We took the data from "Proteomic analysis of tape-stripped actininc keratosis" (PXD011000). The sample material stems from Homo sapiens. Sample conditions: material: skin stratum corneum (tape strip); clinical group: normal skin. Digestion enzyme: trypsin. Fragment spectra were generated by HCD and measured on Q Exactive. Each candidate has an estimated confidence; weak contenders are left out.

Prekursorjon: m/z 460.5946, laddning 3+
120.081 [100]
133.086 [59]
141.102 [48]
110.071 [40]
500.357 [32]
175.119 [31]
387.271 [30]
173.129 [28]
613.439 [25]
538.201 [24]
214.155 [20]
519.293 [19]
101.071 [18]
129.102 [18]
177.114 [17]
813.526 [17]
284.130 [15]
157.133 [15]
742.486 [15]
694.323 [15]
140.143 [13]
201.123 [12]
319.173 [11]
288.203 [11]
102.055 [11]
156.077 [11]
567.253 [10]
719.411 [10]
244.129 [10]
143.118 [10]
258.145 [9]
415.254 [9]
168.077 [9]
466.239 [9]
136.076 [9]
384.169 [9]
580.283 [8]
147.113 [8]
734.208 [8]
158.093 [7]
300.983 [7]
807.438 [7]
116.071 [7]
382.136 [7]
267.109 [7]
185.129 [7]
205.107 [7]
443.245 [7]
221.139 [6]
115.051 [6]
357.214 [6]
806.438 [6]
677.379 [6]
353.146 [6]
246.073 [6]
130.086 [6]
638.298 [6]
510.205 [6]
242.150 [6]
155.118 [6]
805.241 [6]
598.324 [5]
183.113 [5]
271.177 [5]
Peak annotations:
| m/z | ion |
|---|---|
| 175.119 | y1 +R |
| 288.203 | y2 +L |
| 387.271 | y3 +V |
| 500.357 | y4 +I |
| 613.439 | y5 +L |
| 742.486 | y6 +E |
| 813.526 | y7 +A |
| 244.129 | b2 +KD |
| 567.253 | b4 +EH[+57.0215] |
| 284.130 | b4(2+) |
| 384.169 | b6(2+) +AE |
| 158.093 | y1-NH3 |
| 271.177 | y2-NH3 |
| 102.055 | immonium E |
| 110.071 | immonium H |
Sequence: KDEH[+57.0215]AELIVLR - weak, 55%; else KDE[+57.0215]HAELIVLR - very weak, 15%
The peaks do not settle the modification site.
Neutral mass: 1378.762 Da